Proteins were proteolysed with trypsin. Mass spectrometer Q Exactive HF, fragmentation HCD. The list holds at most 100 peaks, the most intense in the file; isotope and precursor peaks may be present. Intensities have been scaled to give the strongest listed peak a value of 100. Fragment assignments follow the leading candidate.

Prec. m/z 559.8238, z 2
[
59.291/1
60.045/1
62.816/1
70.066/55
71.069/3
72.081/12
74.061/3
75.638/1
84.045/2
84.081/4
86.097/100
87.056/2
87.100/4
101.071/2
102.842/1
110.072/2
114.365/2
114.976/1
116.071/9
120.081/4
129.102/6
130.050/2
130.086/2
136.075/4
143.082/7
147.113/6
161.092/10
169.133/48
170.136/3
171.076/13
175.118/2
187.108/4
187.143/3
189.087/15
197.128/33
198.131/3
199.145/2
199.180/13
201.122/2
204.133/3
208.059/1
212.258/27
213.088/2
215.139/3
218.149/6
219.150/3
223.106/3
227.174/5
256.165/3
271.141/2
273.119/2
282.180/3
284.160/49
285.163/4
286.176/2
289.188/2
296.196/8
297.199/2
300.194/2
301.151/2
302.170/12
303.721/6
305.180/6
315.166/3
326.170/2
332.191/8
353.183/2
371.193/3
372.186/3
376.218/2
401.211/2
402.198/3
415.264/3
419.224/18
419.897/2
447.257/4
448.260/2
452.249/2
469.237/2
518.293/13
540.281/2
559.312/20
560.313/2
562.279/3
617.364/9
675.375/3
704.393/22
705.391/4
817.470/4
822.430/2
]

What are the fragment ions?
y1+ +K 147.113, y2+ +A 218.149, y3+ +N 332.191, y4+ +S 419.224, y5+ +V 518.293, y6+ +V 617.364, y7+ +S 704.393, y8+ +L 817.470, b2+ +ST 189.087, b3+ +L 302.170, y1-H2O+ 129.102, y1-NH3+ 130.086, y2-NH3+ 201.122, y3-NH3+ 315.166, y4-H2O+ 401.211, y4-NH3+ 402.198, b2-H2O+ 171.076, b3-H2O+ 284.160, a1+ 60.045, a2+ 161.092, internal-SV 187.108, internal-TL-CO 187.143, internal-TL-H2O 197.128, internal-VV 199.145, internal-LL-CO 199.180, internal-TL 215.139, internal-LL 227.174, internal-SNA 273.119, internal-LSV-H2O 282.180, internal-SVV 286.176, internal-LSV 300.194, internal-VSN 301.151, internal-VSNA 372.186, imm. V 72.081, imm. T 74.061, imm. K-NH3 84.081, imm. L/I 86.097, imm. N 87.056, imm. L/I 13C 87.100, internal-TL-H2O 13C 198.131, b3-H2O+ 13C 285.163, y7+ 13C 705.391

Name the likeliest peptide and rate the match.
STLLSVVSNAK (prob. 0.99)

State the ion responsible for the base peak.
What appears at m/z 86.097 is imm. L/I, namely the immonium ion of leucine or isoleucine.

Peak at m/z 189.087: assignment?
At m/z 189.087: b2+, corresponding to the first 2 residues (ST), charge 1+.

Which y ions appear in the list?
y1, y2, y3, y4, y5, y6, y7 and y8.

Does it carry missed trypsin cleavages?
None were missed.